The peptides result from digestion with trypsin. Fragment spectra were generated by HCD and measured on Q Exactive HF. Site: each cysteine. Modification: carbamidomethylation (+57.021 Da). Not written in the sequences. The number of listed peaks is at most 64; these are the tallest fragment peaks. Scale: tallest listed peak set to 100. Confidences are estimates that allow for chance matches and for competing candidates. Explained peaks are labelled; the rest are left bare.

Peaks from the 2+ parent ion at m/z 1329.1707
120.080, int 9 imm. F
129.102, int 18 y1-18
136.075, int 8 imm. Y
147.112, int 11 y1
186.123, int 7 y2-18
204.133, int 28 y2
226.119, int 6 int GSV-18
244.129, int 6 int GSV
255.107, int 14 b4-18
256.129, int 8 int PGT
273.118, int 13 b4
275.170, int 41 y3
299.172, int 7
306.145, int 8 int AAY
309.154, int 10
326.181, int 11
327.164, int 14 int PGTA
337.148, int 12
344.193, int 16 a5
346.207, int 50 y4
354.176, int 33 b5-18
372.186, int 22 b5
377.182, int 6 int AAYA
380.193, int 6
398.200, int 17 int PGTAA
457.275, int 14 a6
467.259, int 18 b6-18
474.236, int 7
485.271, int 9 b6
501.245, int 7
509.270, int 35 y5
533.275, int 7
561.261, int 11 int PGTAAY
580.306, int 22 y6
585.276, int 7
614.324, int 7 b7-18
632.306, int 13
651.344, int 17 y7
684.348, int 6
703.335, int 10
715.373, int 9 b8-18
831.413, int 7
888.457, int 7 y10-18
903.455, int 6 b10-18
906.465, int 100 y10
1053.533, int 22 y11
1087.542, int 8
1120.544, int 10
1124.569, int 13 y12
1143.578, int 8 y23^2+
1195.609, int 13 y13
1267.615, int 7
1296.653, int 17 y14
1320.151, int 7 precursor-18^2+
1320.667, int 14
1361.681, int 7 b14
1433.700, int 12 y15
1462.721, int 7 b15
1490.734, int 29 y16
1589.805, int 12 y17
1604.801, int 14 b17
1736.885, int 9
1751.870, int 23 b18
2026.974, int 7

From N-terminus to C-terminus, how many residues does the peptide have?
Residues: 28.

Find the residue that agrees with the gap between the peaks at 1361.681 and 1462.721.
The spacing of 101.040 matches threonine (T), whose residue mass is 101.048.

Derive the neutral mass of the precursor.
In daltons, 2656.327, from (m/z − 1.00728) × 2.

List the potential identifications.
GAGSVIFTSTFVGHTAAFPGTAAYAAGK [near certain]

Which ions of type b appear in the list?
b4, b5, b6, b14, b15, b17 and b18.

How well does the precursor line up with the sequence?
The mass error is -0.6 ppm, as the calculated m/z is 1329.1716.

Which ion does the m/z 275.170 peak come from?
mz=275.170; ion=y3; description=the last 3 residues (AGK), charge 1+